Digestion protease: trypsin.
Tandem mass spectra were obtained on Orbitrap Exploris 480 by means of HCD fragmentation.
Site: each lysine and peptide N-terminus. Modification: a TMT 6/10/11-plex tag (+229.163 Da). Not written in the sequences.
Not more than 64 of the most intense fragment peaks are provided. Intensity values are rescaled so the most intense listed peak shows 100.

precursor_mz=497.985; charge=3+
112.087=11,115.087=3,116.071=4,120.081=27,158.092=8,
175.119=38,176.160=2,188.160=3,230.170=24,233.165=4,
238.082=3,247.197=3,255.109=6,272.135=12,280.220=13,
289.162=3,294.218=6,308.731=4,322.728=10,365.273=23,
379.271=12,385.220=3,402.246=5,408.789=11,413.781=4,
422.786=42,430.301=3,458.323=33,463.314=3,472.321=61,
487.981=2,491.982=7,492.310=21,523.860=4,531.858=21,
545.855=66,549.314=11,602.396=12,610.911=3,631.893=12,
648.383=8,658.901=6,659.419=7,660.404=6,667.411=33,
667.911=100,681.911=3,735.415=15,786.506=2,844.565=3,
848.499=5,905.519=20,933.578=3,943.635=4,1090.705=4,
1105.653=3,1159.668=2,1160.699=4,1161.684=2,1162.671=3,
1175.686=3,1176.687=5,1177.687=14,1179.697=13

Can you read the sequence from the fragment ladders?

Precursor (3+) at m/z 497.985: neutral mass 1490.933 Da.

Start at 19.018 (water plus a proton) and follow the y series from the C-terminus:
y1 175.119: +156.101 = R
y2 289.162: +114.043 = N
y3 402.246: +113.084 = L/I
y4 549.314: +147.068 = F
y5 648.383: +99.069 = V
y6 735.415: +87.032 = S
y7 848.499: +113.084 = L/I
y8 905.519: +57.020 = G
MH+ - last y ion: 586.42 = K(+229.16) with the terminal +229.16

From a start of one proton (1.007), the b ions read from the N-terminal end:
b? 844.565: +843.558 = a gap that this step does not resolve
b? 943.635: +99.070 = V
b? 1090.705: +147.070 = F
Going from the last b ion to the whole peptide (MH+ minus water): 383.22 = a gap that this step does not resolve

Calculated mass 1490.934 Da; matched peptide KGLSVFLNR. Note that the steps do not separate L from I.

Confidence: secure
Annotation:
y1 +R 175.119
y2 +N 289.162
y3 +L 402.246
y4 +F 549.314
y5 +V 648.383
y6 +S 735.415
y7 +L 848.499
y8 +G 905.519
b1²⁺ +K 294.218
b2²⁺ +G 322.728
b3²⁺ +L 379.271
b4 +S 844.565
b4²⁺ 422.786
b5 +V 943.635
b5²⁺ 472.321
b6 +F 1090.705
b6²⁺ 545.855
b7²⁺ +L 602.396
b8²⁺ +N 659.419
y1-NH3 158.092
y2-NH3 272.135
y3-NH3 385.220
b4-H2O²⁺ 413.781
b5-H2O²⁺ 463.314
precursor-H2O³⁺ 491.982
precursor-NH3³⁺ 492.310
immonium R-NH3 112.087
immonium F 120.081
whole tag 230.170